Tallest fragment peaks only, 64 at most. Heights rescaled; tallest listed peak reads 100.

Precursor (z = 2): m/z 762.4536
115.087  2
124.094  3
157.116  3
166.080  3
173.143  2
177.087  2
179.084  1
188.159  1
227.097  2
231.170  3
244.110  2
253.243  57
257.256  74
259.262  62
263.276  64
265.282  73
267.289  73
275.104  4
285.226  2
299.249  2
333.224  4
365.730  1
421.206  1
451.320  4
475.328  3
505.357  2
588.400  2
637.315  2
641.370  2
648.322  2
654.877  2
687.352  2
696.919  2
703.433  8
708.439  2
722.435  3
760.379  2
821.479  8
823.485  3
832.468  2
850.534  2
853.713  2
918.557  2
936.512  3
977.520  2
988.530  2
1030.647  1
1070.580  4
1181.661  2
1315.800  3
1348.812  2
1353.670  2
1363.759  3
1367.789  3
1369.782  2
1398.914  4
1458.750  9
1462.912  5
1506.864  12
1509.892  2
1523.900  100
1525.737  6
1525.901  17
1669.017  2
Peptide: (tmtpro)-AVLDQNQK(tmtpro), probability 25%
Neutral mass: 1522.893 Da
Fragment annotation: y1 at 451.320, b2 at 475.328, b3 at 588.400, b4 at 703.433, y4 at 821.479, y5 at 936.512, p at 1523.900

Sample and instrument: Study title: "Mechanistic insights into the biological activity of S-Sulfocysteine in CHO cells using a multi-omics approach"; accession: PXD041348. This sample is of Cricetulus griseus origin. Sample conditions: run type: fraction series; strain: CHO-K1 GS; material: cells; extract: tryptic peptides, high pH reversed-phase fraction; fraction: fraction 3. Proteins were digested with trypsin. Spectra were acquired on timsTOF Pro.